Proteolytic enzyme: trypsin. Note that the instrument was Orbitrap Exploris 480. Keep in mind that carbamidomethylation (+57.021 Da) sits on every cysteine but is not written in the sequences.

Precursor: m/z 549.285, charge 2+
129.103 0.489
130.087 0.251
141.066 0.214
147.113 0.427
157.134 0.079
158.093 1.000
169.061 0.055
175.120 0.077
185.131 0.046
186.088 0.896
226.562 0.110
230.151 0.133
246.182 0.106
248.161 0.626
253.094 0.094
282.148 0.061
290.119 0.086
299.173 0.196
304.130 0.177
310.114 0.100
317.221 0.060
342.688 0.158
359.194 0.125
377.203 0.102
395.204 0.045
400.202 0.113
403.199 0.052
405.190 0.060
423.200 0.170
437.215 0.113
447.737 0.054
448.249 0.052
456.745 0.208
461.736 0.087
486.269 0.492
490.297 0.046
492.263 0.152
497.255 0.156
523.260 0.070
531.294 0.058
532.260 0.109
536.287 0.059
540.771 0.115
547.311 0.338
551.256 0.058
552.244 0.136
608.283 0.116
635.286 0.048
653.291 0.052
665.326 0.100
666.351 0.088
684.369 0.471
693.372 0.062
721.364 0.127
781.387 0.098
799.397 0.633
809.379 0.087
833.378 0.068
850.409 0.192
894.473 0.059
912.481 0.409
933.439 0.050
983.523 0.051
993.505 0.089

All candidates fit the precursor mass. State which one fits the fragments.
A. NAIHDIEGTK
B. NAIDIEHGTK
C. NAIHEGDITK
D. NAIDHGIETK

Which one? D, NAIDHGIETK. Count of matched b and y ions: 13 for A, 13 for B, 11 for C and 18 for D.

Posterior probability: 0.99
Ion assignments: y1-H2O 129.103, y1-NH3 130.087, y1 147.113, AI-CO internal 157.134, a2 158.093, b2-NH3 169.061, AI internal 185.131, b2 186.088, y2-H2O 230.151, y2 248.161, DH internal 253.094, b3-NH3 282.148, b3 299.173, DHG internal 310.114, y6++ 342.688, y3-H2O 359.194, y3 377.203, y7++ 400.202, IDHG internal 423.200, AIDH internal 437.215, y8-H2O++ 447.737, y8++ 456.745, y9++ 492.263, a5 523.260, parent-NH3++ 540.771, y5 547.311, b5 551.256, b6 608.283, y6 684.369, a7 693.372, b7 721.364, y7-H2O 781.387, y7 799.397, b8-NH3 833.378, b8 850.409, y8-H2O 894.473, y8 912.481, b9-H2O 933.439, y9 983.523